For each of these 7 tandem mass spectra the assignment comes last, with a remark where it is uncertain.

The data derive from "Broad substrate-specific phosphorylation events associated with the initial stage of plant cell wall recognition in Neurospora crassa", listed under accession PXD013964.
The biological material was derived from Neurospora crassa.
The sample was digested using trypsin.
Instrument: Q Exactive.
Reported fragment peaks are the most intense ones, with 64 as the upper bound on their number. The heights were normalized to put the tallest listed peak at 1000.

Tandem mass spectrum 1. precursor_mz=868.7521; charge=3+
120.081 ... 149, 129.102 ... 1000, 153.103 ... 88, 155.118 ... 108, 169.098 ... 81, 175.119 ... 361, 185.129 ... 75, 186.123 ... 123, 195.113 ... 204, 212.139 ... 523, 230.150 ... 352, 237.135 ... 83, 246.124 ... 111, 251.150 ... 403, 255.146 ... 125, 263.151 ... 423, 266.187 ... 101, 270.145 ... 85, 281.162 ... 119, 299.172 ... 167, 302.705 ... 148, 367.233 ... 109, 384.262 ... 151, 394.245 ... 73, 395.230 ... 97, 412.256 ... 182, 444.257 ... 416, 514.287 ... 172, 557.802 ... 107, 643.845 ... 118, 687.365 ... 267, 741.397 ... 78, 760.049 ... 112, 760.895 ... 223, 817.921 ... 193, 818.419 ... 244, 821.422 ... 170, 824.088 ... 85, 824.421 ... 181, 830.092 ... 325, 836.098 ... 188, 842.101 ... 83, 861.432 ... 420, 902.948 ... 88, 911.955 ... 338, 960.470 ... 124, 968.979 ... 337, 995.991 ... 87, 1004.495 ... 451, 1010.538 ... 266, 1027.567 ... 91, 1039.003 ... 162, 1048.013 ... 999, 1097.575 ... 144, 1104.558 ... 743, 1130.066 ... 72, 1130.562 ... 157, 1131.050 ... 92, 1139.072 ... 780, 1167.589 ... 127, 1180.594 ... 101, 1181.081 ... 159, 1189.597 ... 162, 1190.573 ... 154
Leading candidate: KTS[Phospho]ISANTSNFSTASPATASRPATR
How sure: 0.85
Other contenders: KTSIS[Phospho]ANTSNFSTASPATASRPATR - 0.10
The site of the modification is ambiguous.
Chemical formula: C104H175N34O42P
Calculated monoisotopic mass: 2603.2341 Da
Cleavages seen: 15 of 24
Order not fixed by the main ion series: K1-T2, T13-A14, P16-R21, P22-T24
Identified fragments (first sequence):
120.081 ... 149 (Imm-F), 129.102 ... 1000 (?), 153.103 ... 88 (?), 155.118 ... 108 (?), 169.098 ... 81 (internal PA), 175.119 ... 361 (y1), 185.129 ... 75 (?), 186.123 ... 123 (?), 195.113 ... 204 (?), 212.139 ... 523 (b2-H2O), 230.150 ... 352 (b2), 237.135 ... 83 (?), 246.124 ... 111 (?), 251.150 ... 403 (?), 255.146 ... 125 (?), 263.151 ... 423 (?), 266.187 ... 101 (?), 270.145 ... 85 (internal PAT), 281.162 ... 119 (?), 299.172 ... 167 (b3-H3PO4), 302.705 ... 148 (?), 367.233 ... 109 (?), 384.262 ... 151 (?), 394.245 ... 73 (?), 395.230 ... 97 (?), 412.256 ... 182 (b4-H3PO4), 444.257 ... 416 (y4), 514.287 ... 172 (y10²⁺), 557.802 ... 107 (y11²⁺), 643.845 ... 118 (y13²⁺), 687.365 ... 267 (y14²⁺), 741.397 ... 78 (y7-NH3), 760.049 ... 112 (?), 760.895 ... 223 (y15²⁺), 817.921 ... 193 (y16²⁺), 818.419 ... 244 (y16²⁺+i), 821.422 ... 170 (?), 824.088 ... 85 (?), 824.421 ... 181 (?), 830.092 ... 325 (?), 836.098 ... 188 (parent-H3PO4³⁺), 842.101 ... 83 (?), 861.432 ... 420 (y17²⁺), 902.948 ... 88 (y18-H2O²⁺), 911.955 ... 338 (y18²⁺), 960.470 ... 124 (y19-NH3²⁺), 968.979 ... 337 (y19²⁺), 995.991 ... 87 (y20-NH3²⁺), 1004.495 ... 451 (y20²⁺), 1010.538 ... 266 (y10-NH3), 1027.567 ... 91 (y10), 1039.003 ... 162 (y21-H2O²⁺), 1048.013 ... 999 (y21²⁺), 1097.575 ... 144 (y11-NH3), 1104.558 ... 743 (y22²⁺), 1130.066 ... 72 (?), 1130.562 ... 157 (?), 1131.050 ... 92 (?), 1139.072 ... 780 (y23-H3PO4²⁺), 1167.589 ... 127 (?), 1180.594 ... 101 (?), 1181.081 ... 159 (?), 1189.597 ... 162 (y24-H3PO4²⁺), 1190.573 ... 154 (?)

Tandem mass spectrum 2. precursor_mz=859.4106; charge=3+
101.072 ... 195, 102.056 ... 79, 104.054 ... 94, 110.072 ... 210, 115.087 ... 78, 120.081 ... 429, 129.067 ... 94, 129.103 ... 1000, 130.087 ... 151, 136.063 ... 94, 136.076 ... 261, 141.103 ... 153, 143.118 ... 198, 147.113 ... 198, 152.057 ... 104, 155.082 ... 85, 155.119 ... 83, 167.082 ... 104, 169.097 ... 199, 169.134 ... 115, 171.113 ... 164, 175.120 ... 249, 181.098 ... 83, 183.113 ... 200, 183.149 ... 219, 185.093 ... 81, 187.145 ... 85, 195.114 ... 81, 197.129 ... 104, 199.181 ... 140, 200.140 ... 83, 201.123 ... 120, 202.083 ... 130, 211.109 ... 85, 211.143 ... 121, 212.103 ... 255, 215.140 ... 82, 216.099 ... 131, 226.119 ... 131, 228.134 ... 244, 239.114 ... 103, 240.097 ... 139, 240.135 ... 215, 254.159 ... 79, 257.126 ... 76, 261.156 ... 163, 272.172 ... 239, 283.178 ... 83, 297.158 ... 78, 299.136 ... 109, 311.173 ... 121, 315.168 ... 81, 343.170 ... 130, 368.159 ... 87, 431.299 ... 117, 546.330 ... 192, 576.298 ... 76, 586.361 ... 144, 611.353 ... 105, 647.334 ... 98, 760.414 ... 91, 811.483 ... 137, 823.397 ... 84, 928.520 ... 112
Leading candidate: QQQKPTS[Phospho]PTKSDFSLAVDNYNK
How sure: 0.20
Other contenders: QQQKPTSPTKSDFS[Phospho]LAVDNYNK - 0.15; QQQKPTSPTKS[Phospho]DFSLAVDNYNK - 0.10; QQQKPT[Phospho]SPTKSDFSLAVDNYNK - 0.05
The site of the modification is ambiguous.
Identified fragments (first sequence):
101.072 ... 195 (a1), 102.056 ... 79 (?), 104.054 ... 94 (?), 110.072 ... 210 (?), 115.087 ... 78 (?), 120.081 ... 429 (Imm-F), 129.067 ... 94 (?), 129.103 ... 1000 (y1-H2O), 130.087 ... 151 (y1-NH3), 136.063 ... 94 (?), 136.076 ... 261 (Imm-Y), 141.103 ... 153 (?), 143.118 ... 198 (?), 147.113 ... 198 (y1), 152.057 ... 104 (?), 155.082 ... 85 (?), 155.119 ... 83 (?), 167.082 ... 104 (?), 169.097 ... 199 (?), 169.134 ... 115 (?), 171.113 ... 164 (?), 175.120 ... 249 (?), 181.098 ... 83 (?), 183.113 ... 200 (?), 183.149 ... 219 (?), 185.093 ... 81 (?), 187.145 ... 85 (?), 195.114 ... 81 (?), 197.129 ... 104 (?), 199.181 ... 140 (?), 200.140 ... 83 (?), 201.123 ... 120 (?), 202.083 ... 130 (?), 211.109 ... 85 (?), 211.143 ... 121 (?), 212.103 ... 255 (?), 215.140 ... 82 (?), 216.099 ... 131 (?), 226.119 ... 131 (?), 228.134 ... 244 (?), 239.114 ... 103 (b2-H2O), 240.097 ... 139 (b2-NH3), 240.135 ... 215 (?), 254.159 ... 79 (?), 257.126 ... 76 (b2), 261.156 ... 163 (y2), 272.172 ... 239 (?), 283.178 ... 83 (?), 297.158 ... 78 (b5-NH3²⁺), 299.136 ... 109 (?), 311.173 ... 121 (?), 315.168 ... 81 (?), 343.170 ... 130 (?), 368.159 ... 87 (b3-NH3), 431.299 ... 117 (?), 546.330 ... 192 (?), 576.298 ... 76 (?), 586.361 ... 144 (?), 611.353 ... 105 (?), 647.334 ... 98 (?), 760.414 ... 91 (?), 811.483 ... 137 (?), 823.397 ... 84 (y7), 928.520 ... 112 (?)

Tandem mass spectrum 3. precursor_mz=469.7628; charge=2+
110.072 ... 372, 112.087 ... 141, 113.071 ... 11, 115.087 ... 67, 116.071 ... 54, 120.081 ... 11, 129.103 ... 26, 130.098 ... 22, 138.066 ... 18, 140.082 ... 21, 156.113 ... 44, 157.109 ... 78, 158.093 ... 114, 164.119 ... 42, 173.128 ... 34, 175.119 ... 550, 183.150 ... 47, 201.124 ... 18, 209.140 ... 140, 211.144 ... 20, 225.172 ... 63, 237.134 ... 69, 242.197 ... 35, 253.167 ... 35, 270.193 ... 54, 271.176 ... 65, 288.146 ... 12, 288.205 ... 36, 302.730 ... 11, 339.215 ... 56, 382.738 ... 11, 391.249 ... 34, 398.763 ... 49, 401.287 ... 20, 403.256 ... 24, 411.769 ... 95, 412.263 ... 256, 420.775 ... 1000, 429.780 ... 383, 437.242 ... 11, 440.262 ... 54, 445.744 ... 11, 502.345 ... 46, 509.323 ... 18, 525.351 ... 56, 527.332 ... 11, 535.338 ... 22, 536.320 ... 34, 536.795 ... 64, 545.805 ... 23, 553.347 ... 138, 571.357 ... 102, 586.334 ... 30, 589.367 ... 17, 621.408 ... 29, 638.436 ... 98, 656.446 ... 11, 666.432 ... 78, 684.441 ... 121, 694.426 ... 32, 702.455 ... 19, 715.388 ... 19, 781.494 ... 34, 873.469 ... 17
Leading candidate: RLS[Phospho]TLLR
How sure: 0.75
Other contenders: RLST[Phospho]LLR - 0.25
The site of the modification is ambiguous.
Identified fragments (first sequence):
110.072 ... 372 (?), 112.087 ... 141 (Imm-R-NH3), 113.071 ... 11 (?), 115.087 ... 67 (?), 116.071 ... 54 (?), 120.081 ... 11 (?), 129.103 ... 26 (?), 130.098 ... 22 (?), 138.066 ... 18 (?), 140.082 ... 21 (?), 156.113 ... 44 (?), 157.109 ... 78 (y1-H2O), 158.093 ... 114 (y1-NH3), 164.119 ... 42 (?), 173.128 ... 34 (?), 175.119 ... 550 (y1), 183.150 ... 47 (?), 201.124 ... 18 (?), 209.140 ... 140 (?), 211.144 ... 20 (?), 225.172 ... 63 (?), 237.134 ... 69 (?), 242.197 ... 35 (a2), 253.167 ... 35 (b2-NH3), 270.193 ... 54 (b2), 271.176 ... 65 (y2-NH3), 288.146 ... 12 (?), 288.205 ... 36 (y2), 302.730 ... 11 (?), 339.215 ... 56 (b3-H3PO4), 382.738 ... 11 (?), 391.249 ... 34 (?), 398.763 ... 49 (?), 401.287 ... 20 (y3), 403.256 ... 24 (?), 411.769 ... 95 (?), 412.263 ... 256 (?), 420.775 ... 1000 (parent-H3PO4²⁺), 429.780 ... 383 (?), 437.242 ... 11 (?), 440.262 ... 54 (b4-H3PO4), 445.744 ... 11 (?), 502.345 ... 46 (?), 509.323 ... 18 (?), 525.351 ... 56 (?), 527.332 ... 11 (?), 535.338 ... 22 (?), 536.320 ... 34 (?), 536.795 ... 64 (?), 545.805 ... 23 (?), 553.347 ... 138 (b5-H3PO4), 571.357 ... 102 (y5-H3PO4), 586.334 ... 30 (?), 589.367 ... 17 (?), 621.408 ... 29 (?), 638.436 ... 98 (?), 656.446 ... 11 (?), 666.432 ... 78 (b6-H3PO4), 684.441 ... 121 (y6-H3PO4), 694.426 ... 32 (?), 702.455 ... 19 (?), 715.388 ... 19 (?), 781.494 ... 34 (?), 873.469 ... 17 (?)

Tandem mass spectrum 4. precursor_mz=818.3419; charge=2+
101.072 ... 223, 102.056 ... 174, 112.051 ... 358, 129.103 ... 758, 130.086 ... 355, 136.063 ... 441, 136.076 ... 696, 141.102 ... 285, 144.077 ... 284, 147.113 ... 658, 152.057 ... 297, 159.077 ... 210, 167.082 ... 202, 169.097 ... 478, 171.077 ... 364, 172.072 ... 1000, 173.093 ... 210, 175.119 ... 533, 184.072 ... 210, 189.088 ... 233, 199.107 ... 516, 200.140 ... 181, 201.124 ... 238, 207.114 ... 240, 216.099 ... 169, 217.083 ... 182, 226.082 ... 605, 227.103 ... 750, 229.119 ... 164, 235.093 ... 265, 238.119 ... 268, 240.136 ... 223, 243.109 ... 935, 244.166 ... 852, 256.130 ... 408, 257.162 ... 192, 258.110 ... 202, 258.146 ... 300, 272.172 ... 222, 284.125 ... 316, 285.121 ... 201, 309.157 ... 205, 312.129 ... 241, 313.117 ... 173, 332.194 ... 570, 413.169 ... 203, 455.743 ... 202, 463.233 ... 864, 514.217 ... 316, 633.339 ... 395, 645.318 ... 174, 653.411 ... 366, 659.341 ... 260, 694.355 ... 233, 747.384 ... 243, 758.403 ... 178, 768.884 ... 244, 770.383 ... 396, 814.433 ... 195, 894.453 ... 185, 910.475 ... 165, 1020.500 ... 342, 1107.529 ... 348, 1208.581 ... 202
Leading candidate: NGASTSGS[Phospho]FNGIMGQK
How sure: 0.60
Other contenders: NGASTS[Phospho]GSFNGIMGQK - 0.35
The site of the modification is ambiguous.
Identified fragments (first sequence):
101.072 ... 223 (Imm-Q), 102.056 ... 174 (?), 112.051 ... 358 (?), 129.103 ... 758 (y1-H2O), 130.086 ... 355 (y1-NH3), 136.063 ... 441 (?), 136.076 ... 696 (?), 141.102 ... 285 (?), 144.077 ... 284 (a2), 147.113 ... 658 (y1), 152.057 ... 297 (?), 159.077 ... 210 (?), 167.082 ... 202 (?), 169.097 ... 478 (?), 171.077 ... 364 (?), 172.072 ... 1000 (b2), 173.093 ... 210 (?), 175.119 ... 533 (?), 184.072 ... 210 (?), 189.088 ... 233 (?), 199.107 ... 516 (?), 200.140 ... 181 (?), 201.124 ... 238 (?), 207.114 ... 240 (?), 216.099 ... 169 (internal GAS), 217.083 ... 182 (?), 226.082 ... 605 (b3-NH3), 227.103 ... 750 (?), 229.119 ... 164 (?), 235.093 ... 265 (?), 238.119 ... 268 (?), 240.136 ... 223 (?), 243.109 ... 935 (b3), 244.166 ... 852 (?), 256.130 ... 408 (?), 257.162 ... 192 (y2-H2O), 258.110 ... 202 (?), 258.146 ... 300 (y2-NH3), 272.172 ... 222 (?), 284.125 ... 316 (?), 285.121 ... 201 (?), 309.157 ... 205 (?), 312.129 ... 241 (b4-H2O), 313.117 ... 173 (b4-NH3), 332.194 ... 570 (y3), 413.169 ... 203 (?), 455.743 ... 202 (?), 463.233 ... 864 (y4), 514.217 ... 316 (?), 633.339 ... 395 (y6), 645.318 ... 174 (?), 653.411 ... 366 (?), 659.341 ... 260 (?), 694.355 ... 233 (?), 747.384 ... 243 (y7), 758.403 ... 178 (?), 768.884 ... 244 (?), 770.383 ... 396 (?), 814.433 ... 195 (?), 894.453 ... 185 (y8), 910.475 ... 165 (?), 1020.500 ... 342 (y10-H3PO4), 1107.529 ... 348 (y11-H3PO4), 1208.581 ... 202 (y12-H3PO4)

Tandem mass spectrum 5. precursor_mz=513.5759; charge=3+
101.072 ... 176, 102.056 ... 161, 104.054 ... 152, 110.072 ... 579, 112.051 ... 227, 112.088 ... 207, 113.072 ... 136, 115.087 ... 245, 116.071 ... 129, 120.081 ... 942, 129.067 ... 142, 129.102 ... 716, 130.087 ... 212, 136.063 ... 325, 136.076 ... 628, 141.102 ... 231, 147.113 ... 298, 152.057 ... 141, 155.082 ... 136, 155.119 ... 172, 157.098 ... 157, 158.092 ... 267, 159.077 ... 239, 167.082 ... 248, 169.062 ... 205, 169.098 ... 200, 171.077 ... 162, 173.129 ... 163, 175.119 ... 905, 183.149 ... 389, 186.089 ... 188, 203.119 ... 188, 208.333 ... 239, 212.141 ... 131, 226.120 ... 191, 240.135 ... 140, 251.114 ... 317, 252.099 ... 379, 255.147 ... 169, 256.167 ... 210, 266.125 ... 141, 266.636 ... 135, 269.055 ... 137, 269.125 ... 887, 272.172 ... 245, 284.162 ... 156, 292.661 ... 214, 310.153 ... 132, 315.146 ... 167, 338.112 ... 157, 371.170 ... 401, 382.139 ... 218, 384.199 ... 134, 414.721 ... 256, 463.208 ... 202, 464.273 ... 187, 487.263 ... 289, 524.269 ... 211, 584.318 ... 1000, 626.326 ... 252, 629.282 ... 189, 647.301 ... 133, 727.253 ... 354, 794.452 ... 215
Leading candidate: HQQS[Phospho]PSPLPSAGPR
How sure: 0.90
Other contenders: HQQSPS[Phospho]PLPSAGPR - 0.10
The site of the modification is ambiguous.
Chemical formula: C62H100N21O23P
Calculated monoisotopic mass: 1537.7039 Da
Cleavages seen: 6 of 13
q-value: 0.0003
Order not fixed by the main ion series: H1-Q2, Q3-S6, P7-L8, S10-G12
Identified fragments (first sequence):
101.072 ... 176 (Imm-Q), 102.056 ... 161 (?), 104.054 ... 152 (?), 110.072 ... 579 (Imm-H), 112.051 ... 227 (?), 112.088 ... 207 (Imm-R-NH3), 113.072 ... 136 (?), 115.087 ... 245 (?), 116.071 ... 129 (?), 120.081 ... 942 (?), 129.067 ... 142 (?), 129.102 ... 716 (?), 130.087 ... 212 (?), 136.063 ... 325 (?), 136.076 ... 628 (?), 141.102 ... 231 (?), 147.113 ... 298 (?), 152.057 ... 141 (?), 155.082 ... 136 (?), 155.119 ... 172 (?), 157.098 ... 157 (?), 158.092 ... 267 (y1-NH3), 159.077 ... 239 (?), 167.082 ... 248 (?), 169.062 ... 205 (?), 169.098 ... 200 (?), 171.077 ... 162 (?), 173.129 ... 163 (?), 175.119 ... 905 (y1), 183.149 ... 389 (?), 186.089 ... 188 (?), 203.119 ... 188 (?), 208.333 ... 239 (?), 212.141 ... 131 (?), 226.120 ... 191 (internal AGP), 240.135 ... 140 (?), 251.114 ... 317 (?), 252.099 ... 379 (?), 255.147 ... 169 (y2-NH3), 256.167 ... 210 (?), 266.125 ... 141 (b2), 266.636 ... 135 (?), 269.055 ... 137 (?), 269.125 ... 887 (?), 272.172 ... 245 (y2), 284.162 ... 156 (?), 292.661 ... 214 (y6²⁺), 310.153 ... 132 (?), 315.146 ... 167 (?), 338.112 ... 157 (?), 371.170 ... 401 (?), 382.139 ... 218 (?), 384.199 ... 134 (?), 414.721 ... 256 (?), 463.208 ... 202 (b4-H3PO4), 464.273 ... 187 (?), 487.263 ... 289 (y5), 524.269 ... 211 (?), 584.318 ... 1000 (y6), 626.326 ... 252 (?), 629.282 ... 189 (?), 647.301 ... 133 (?), 727.253 ... 354 (b6-H2O), 794.452 ... 215 (y8)

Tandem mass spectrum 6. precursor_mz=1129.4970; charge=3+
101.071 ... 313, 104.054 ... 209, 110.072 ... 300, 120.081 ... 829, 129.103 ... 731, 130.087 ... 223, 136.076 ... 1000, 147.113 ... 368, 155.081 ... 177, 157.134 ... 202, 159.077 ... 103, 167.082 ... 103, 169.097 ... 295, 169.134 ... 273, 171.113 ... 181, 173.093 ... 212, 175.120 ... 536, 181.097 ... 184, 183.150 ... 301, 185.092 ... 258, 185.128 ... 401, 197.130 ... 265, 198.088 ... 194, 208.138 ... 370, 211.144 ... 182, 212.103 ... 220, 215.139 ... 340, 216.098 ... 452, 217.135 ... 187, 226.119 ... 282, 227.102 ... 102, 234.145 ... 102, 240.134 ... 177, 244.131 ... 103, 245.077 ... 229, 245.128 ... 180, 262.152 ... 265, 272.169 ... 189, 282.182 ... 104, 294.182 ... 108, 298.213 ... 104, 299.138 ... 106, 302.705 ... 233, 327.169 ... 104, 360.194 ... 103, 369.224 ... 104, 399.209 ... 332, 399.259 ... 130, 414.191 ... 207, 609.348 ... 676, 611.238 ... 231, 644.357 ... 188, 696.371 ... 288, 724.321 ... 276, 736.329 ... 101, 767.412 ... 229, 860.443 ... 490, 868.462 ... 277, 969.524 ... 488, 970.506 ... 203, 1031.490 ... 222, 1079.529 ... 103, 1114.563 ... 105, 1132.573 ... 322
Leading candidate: RGS[Phospho]MVINTGYNTNMIDDEYYTTASPIHSR
How sure: 0.85
Chemical formula: C140H217N40O52PS2
Calculated monoisotopic mass: 3385.4745 Da
Cleavages seen: 11 of 28
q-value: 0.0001
Order not fixed by the main ion series: R1-V5, N7-Y19, P25-I26
Identified fragments:
101.071 ... 313 (?), 104.054 ... 209 (Imm-M), 110.072 ... 300 (Imm-H), 120.081 ... 829 (?), 129.103 ... 731 (?), 130.087 ... 223 (?), 136.076 ... 1000 (Imm-Y), 147.113 ... 368 (?), 155.081 ... 177 (?), 157.134 ... 202 (?), 159.077 ... 103 (?), 167.082 ... 103 (?), 169.097 ... 295 (?), 169.134 ... 273 (?), 171.113 ... 181 (?), 173.093 ... 212 (?), 175.120 ... 536 (y1), 181.097 ... 184 (?), 183.150 ... 301 (?), 185.092 ... 258 (?), 185.128 ... 401 (?), 197.130 ... 265 (?), 198.088 ... 194 (?), 208.138 ... 370 (?), 211.144 ... 182 (?), 212.103 ... 220 (?), 215.139 ... 340 (?), 216.098 ... 452 (?), 217.135 ... 187 (?), 226.119 ... 282 (?), 227.102 ... 102 (?), 234.145 ... 102 (?), 240.134 ... 177 (?), 244.131 ... 103 (?), 245.077 ... 229 (?), 245.128 ... 180 (y2-NH3), 262.152 ... 265 (y2), 272.169 ... 189 (?), 282.182 ... 104 (?), 294.182 ... 108 (?), 298.213 ... 104 (?), 299.138 ... 106 (?), 302.705 ... 233 (?), 327.169 ... 104 (?), 360.194 ... 103 (?), 369.224 ... 104 (?), 399.209 ... 332 (y3), 399.259 ... 130 (?), 414.191 ... 207 (b4-H3PO4), 609.348 ... 676 (y5), 611.238 ... 231 (b5), 644.357 ... 188 (?), 696.371 ... 288 (y6), 724.321 ... 276 (b6), 736.329 ... 101 (?), 767.412 ... 229 (y7), 860.443 ... 490 (?), 868.462 ... 277 (y8), 969.524 ... 488 (y9), 970.506 ... 203 (?), 1031.490 ... 222 (?), 1079.529 ... 103 (?), 1114.563 ... 105 (y10-H2O), 1132.573 ... 322 (y10)

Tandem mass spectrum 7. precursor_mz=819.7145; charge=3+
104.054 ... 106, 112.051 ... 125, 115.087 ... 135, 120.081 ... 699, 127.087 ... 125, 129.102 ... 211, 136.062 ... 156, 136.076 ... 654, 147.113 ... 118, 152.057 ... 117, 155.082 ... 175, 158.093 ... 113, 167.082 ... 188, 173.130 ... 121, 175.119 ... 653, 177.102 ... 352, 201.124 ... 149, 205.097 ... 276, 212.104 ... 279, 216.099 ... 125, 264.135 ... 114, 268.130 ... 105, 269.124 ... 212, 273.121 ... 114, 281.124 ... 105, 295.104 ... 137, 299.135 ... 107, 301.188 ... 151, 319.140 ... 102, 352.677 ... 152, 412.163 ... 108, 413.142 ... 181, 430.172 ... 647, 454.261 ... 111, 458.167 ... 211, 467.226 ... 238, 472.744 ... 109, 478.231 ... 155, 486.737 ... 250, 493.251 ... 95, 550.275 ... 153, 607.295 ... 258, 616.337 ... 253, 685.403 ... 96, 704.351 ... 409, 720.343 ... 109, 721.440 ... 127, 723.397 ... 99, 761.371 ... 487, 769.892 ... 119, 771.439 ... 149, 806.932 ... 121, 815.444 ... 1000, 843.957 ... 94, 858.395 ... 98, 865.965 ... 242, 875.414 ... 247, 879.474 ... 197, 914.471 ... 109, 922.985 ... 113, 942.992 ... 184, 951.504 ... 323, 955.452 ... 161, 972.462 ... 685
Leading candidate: [Gln->pyro-Glu]-QNS[Phospho]YGNTPSTISMTARPTPSKR
How sure: 0.75
Other contenders: [Gln->pyro-Glu]-QNSY[Phospho]GNTPSTISMTARPTPSKR - 0.15
The site of the modification is ambiguous.
Identified fragments (first sequence):
104.054 ... 106 (Imm-M), 112.051 ... 125 (?), 115.087 ... 135 (?), 120.081 ... 699 (?), 127.087 ... 125 (?), 129.102 ... 211 (?), 136.062 ... 156 (?), 136.076 ... 654 (Imm-Y), 147.113 ... 118 (?), 152.057 ... 117 (?), 155.082 ... 175 (?), 158.093 ... 113 (y1-NH3), 167.082 ... 188 (?), 173.130 ... 121 (?), 175.119 ... 653 (y1), 177.102 ... 352 (?), 201.124 ... 149 (?), 205.097 ... 276 (?), 212.104 ... 279 (?), 216.099 ... 125 (?), 264.135 ... 114 (?), 268.130 ... 105 (?), 269.124 ... 212 (?), 273.121 ... 114 (internal GNT), 281.124 ... 105 (?), 295.104 ... 137 (b3-H3PO4), 299.135 ... 107 (?), 301.188 ... 151 (?), 319.140 ... 102 (?), 352.677 ... 152 (?), 412.163 ... 108 (?), 413.142 ... 181 (?), 430.172 ... 647 (?), 454.261 ... 111 (?), 458.167 ... 211 (b4-H3PO4), 467.226 ... 238 (?), 472.744 ... 109 (?), 478.231 ... 155 (?), 486.737 ... 250 (?), 493.251 ... 95 (?), 550.275 ... 153 (?), 607.295 ... 258 (?), 616.337 ... 253 (y11²⁺), 685.403 ... 96 (y6), 704.351 ... 409 (?), 720.343 ... 109 (?), 721.440 ... 127 (?), 723.397 ... 99 (y13²⁺), 761.371 ... 487 (?), 769.892 ... 119 (?), 771.439 ... 149 (?), 806.932 ... 121 (y15-NH3²⁺), 815.444 ... 1000 (y15²⁺), 843.957 ... 94 (?), 858.395 ... 98 (?), 865.965 ... 242 (y16²⁺), 875.414 ... 247 (?), 879.474 ... 197 (?), 914.471 ... 109 (y17-NH3²⁺), 922.985 ... 113 (y17²⁺), 942.992 ... 184 (y18-NH3²⁺), 951.504 ... 323 (y18²⁺), 955.452 ... 161 (?), 972.462 ... 685 (?)